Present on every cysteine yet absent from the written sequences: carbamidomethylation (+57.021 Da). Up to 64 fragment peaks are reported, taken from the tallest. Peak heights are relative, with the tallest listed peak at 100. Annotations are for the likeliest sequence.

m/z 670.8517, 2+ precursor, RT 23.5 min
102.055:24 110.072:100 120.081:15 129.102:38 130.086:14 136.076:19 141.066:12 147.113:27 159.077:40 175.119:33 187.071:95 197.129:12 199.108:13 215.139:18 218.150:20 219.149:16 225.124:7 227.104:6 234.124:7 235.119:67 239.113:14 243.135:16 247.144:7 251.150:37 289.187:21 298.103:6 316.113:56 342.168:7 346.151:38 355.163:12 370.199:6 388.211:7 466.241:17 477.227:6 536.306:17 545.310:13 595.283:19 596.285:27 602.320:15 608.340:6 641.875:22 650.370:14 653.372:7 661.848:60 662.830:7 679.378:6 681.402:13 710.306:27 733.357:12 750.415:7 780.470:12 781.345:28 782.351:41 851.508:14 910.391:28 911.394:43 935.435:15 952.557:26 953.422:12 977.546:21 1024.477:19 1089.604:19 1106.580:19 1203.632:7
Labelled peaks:
102.055	imm E
110.072	imm H
129.102	y1-H2O+
130.086	y1-NH3+
136.076	imm Y
147.113	y1+
218.150	y2+
235.119	b2+
289.187	y3+
346.151	b3-H2O+
355.163	int. PEGA
477.227	b10++
602.320	y13++
608.340	y6+
661.848	precursor-H2O++
679.378	y7+
733.357	b8+
750.415	y8+
935.435	b10-H2O+
977.546	y11+
1106.580	y12+
1203.632	y13+
Potential peptides: {"HPEGAVAAYGVAAK": 0.99}
Mass error: +0.3 ppm | Matched intensity: 39% | Protein match: Adventurous gliding motility protein AgmK (agmK, Q1D2V1) | Taxon: Myxococcus xanthus | Precursor neutral mass: 1339.689 Da
Looks chimeric with: GEEIEADEYGAR [z=2] - y1+ 175.119, b2+ 187.071, b3+ 316.113, y4+ 466.241, y5+ 595.283, y6+ 710.306, y7+ 781.345, y8+ 910.391

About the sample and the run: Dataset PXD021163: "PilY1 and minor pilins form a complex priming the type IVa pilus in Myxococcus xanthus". The sample was prepared from Myxococcus xanthus DK 1622. Proteolysis was carried out with trypsin. Analysis was carried out on Q Exactive.